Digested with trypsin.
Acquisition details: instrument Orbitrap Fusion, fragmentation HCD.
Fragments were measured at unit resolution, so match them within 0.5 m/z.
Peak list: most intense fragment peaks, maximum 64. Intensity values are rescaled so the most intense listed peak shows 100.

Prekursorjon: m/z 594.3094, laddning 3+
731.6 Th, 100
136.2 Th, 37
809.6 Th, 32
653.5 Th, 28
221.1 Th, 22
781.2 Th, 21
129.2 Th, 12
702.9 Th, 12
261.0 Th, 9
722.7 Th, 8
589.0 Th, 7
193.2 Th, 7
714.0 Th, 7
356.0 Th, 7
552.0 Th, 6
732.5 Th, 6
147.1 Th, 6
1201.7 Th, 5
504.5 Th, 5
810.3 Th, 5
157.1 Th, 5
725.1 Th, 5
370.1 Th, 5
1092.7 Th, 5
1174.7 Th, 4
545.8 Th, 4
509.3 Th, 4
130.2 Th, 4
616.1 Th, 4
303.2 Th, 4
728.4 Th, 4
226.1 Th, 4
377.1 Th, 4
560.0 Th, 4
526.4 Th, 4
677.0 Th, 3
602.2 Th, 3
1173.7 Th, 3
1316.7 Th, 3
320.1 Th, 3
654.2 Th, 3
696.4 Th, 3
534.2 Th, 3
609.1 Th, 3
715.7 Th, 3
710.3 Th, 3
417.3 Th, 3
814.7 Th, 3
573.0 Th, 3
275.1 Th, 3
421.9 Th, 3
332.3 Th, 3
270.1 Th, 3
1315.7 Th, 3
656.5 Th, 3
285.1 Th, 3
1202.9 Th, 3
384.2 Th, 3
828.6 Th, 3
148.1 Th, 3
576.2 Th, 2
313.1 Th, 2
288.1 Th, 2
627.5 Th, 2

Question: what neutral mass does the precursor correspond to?
Applying (m/z − 1.00728) × 3 yields 1779.906 Da.

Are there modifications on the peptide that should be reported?
Modifications to report: none.

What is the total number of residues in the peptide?
17 amino acid residues.

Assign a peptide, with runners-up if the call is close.
YGVGVGRPGFTWSGVNK
P(correct): 0.99

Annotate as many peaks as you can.
* 129.2 = y1-H2O+
* 136.2 = immonium Y
* 147.1 = y1+
* 193.2 = a2+
* 221.1 = b2+
* 261.0 = y2+
* 320.1 = b3+
* 377.1 = b4+
* 417.3 = y4+
* 653.5 = y12++
* 731.6 = y14++
* 781.2 = y15++
* 809.6 = y16++
* 1092.7 = y10+